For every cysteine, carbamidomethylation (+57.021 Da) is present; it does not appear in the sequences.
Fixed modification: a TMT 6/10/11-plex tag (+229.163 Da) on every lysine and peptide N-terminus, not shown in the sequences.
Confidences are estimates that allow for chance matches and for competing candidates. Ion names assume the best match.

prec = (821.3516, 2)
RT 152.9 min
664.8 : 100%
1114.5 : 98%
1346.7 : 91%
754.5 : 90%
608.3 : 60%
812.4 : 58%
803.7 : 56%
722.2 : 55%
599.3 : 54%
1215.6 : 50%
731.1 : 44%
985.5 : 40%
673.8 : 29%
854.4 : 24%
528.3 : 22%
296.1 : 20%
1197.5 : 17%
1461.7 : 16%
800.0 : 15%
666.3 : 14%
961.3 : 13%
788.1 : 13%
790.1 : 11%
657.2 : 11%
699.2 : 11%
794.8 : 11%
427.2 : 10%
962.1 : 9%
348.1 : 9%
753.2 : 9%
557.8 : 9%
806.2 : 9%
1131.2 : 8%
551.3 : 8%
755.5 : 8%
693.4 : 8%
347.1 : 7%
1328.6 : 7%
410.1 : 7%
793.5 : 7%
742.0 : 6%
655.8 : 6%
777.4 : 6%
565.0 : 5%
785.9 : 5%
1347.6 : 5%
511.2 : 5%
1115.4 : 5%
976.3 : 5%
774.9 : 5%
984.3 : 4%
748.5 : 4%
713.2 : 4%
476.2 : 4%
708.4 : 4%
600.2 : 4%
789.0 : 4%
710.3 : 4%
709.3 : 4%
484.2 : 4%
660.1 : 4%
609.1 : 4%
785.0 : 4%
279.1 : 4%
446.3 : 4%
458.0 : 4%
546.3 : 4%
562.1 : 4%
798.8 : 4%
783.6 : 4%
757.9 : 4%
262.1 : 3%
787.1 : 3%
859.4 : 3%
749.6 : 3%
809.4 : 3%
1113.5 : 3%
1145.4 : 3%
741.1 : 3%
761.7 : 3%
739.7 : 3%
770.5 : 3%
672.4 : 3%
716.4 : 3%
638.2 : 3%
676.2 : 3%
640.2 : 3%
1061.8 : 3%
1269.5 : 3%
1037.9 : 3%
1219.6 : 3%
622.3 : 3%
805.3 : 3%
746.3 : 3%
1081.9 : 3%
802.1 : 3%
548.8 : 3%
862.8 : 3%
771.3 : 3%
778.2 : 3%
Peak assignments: {"296.1": "y2", "427.2": "y3", "528.3": "y4", "657.2": "y5", "976.3": "y8", "551.3": "b3", "666.3": "b4", "753.2": "b5", "854.4": "b6", "985.5": "b7", "1114.5": "b8", "1215.6": "b9", "1346.7": "b10", "279.1": "y2-NH3", "511.2": "y4-NH3", "640.2": "y5-NH3", "1197.5": "b9-H2O", "1328.6": "b10-H2O", "812.4": "p-H2O^2", "1115.4": "b8 M+1", "1347.6": "b10 M+1"}
Sequence: SAYDSTMETMNY 99%
Modifications: only the fixed ones
Chemical formula: C66[13C]4H105N14[15N]O26S2
Calculated mass: 1640.6901 Da
Error: -0.9 ppm
Explained intensity: 37%
Bond coverage: 8 of 11
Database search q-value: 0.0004
Measured neutral mass: 1640.689 Da
Order not shown by the fragments: S1-Y3, N11-Y12

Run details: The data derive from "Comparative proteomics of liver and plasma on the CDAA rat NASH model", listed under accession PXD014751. Organism of origin: Rattus norvegicus. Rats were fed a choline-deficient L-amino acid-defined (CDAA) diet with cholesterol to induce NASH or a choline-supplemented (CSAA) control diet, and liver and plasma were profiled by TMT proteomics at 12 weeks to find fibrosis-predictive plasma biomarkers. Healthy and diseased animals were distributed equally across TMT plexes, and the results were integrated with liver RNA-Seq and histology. Recorded for this sample: strain: Han Wistar (RjHan:WI); time: 12 weeks on diet; diet: CDAA and CSAA animals mixed in one TMT plex. The protease used was trypsin. MS2 spectra: CID, acquired on Orbitrap Fusion Lumos. The fragment scans are low resolution (about ±0.5 m/z).